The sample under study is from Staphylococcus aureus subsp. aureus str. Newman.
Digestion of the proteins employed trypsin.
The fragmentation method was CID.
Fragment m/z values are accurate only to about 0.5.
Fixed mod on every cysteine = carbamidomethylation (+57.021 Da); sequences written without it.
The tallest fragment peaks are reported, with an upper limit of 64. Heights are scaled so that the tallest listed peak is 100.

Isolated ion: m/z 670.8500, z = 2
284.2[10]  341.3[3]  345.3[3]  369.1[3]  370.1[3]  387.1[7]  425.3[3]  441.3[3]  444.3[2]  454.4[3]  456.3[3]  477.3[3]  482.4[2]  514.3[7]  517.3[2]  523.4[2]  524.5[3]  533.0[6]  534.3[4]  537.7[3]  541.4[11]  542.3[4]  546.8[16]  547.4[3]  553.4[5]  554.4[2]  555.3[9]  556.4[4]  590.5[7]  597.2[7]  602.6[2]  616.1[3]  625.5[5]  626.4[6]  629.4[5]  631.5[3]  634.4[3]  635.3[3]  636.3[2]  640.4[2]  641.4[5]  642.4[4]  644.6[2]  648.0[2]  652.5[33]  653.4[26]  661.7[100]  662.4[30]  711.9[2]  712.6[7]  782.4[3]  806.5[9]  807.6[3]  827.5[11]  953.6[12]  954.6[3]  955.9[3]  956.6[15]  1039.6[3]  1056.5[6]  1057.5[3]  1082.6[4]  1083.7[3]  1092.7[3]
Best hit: FTK[+8.0142]EDASIQGAR[+10.0083] (0.99)
Elemental formula: C44[13C]12H91N11[15N]6O20; Calculated mass: 1339.6851 Da; Matched intensity: 34%; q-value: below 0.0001; From protein: Glutamate synthase, small subunit (gltD, A0A0H3K6D0); Protein positions: 34-45; Precursor neutral mass: 1339.685 Da
Annotation: 441.3 y4; 641.4 y6; 827.5 y8; 956.6 y9; 546.8 y10^2; 514.3 b4; 629.4 b5; 661.7 precursor-H2O^2